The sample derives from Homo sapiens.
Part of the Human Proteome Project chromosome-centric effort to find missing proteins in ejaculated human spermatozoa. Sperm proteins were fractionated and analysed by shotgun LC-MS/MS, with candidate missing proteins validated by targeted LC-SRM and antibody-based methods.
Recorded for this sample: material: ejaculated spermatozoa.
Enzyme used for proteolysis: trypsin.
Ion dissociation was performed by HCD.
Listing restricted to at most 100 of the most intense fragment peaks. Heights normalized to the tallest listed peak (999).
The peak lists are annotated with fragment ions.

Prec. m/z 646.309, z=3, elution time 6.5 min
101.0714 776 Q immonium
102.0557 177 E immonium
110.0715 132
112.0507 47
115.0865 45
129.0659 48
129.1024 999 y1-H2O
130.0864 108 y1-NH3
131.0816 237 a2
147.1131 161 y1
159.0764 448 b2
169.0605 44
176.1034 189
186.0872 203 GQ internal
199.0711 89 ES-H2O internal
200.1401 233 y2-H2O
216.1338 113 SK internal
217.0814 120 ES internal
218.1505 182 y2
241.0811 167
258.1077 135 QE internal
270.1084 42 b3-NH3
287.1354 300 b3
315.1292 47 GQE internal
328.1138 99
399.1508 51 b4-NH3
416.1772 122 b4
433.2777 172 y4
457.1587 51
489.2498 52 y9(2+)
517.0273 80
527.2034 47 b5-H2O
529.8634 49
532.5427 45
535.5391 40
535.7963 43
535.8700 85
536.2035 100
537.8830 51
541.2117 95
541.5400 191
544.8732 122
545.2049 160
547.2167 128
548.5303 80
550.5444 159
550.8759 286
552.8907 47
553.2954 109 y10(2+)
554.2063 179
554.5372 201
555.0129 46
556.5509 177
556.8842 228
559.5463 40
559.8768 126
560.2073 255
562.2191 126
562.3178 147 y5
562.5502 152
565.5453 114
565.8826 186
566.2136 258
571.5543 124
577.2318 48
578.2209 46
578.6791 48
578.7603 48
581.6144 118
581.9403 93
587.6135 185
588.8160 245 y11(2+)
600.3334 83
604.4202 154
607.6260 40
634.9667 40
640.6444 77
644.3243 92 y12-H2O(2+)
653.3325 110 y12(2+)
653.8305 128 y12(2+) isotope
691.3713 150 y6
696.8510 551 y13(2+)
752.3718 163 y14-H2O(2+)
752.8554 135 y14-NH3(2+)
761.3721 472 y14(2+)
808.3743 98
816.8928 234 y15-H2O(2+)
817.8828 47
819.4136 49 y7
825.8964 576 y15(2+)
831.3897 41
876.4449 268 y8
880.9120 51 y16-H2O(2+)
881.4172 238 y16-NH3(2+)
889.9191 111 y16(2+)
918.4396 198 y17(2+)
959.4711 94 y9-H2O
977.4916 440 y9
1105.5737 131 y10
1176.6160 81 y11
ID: TGQEESEAKTGQEESKAK, probability 99%
PTMs: none
Elemental formula: C77H129N23O35
Monoisotopic mass: 1935.9021 Da
Backbone bonds with an ion: 16 of 17
Stretches of unproven order: S15-K16